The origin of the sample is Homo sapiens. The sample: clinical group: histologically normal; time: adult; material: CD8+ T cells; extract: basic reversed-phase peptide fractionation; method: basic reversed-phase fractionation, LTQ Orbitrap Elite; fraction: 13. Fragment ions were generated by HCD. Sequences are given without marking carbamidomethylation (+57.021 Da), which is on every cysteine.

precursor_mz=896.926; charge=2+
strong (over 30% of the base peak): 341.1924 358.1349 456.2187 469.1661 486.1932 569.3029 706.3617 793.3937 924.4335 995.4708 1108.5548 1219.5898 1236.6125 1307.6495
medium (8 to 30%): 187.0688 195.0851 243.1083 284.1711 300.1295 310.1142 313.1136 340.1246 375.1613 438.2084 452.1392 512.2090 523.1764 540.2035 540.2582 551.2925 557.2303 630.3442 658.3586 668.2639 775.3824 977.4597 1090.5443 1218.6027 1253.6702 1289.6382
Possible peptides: {"ADGNQAQLAMSHLN(+0.98)GHK": "99%"}
Chemical formula: C73H117N25O26S | Calculated monoisotopic mass: 1791.8322 Da | Residues the ladder does not order: A1-D2, H16-K17
Labelled peaks:
y2 284.1711
y3 341.1924
y4 456.2187
y5 569.3029
y6 706.3617
y7 793.3937
y8 924.4335
y9 995.4708
y10 1108.5548
y11 1236.6125
y12 1307.6495
y14^2 775.3824
b2 187.0688
b4 358.1349
b5 486.1932
b6 557.2303
y4-H2O 438.2084
y9-H2O 977.4597
y10-H2O 1090.5443
y11-H2O 1218.6027
y11-NH3 1219.5898
y12-H2O 1289.6382
b4-H2O 340.1246
b5-NH3 469.1661
b6-NH3 540.2035
b7-NH3 668.2639
int(GH) 195.0851
int(NQ) 243.1083
int(GNQ) 300.1295
int(N(+0.98)GH) 310.1142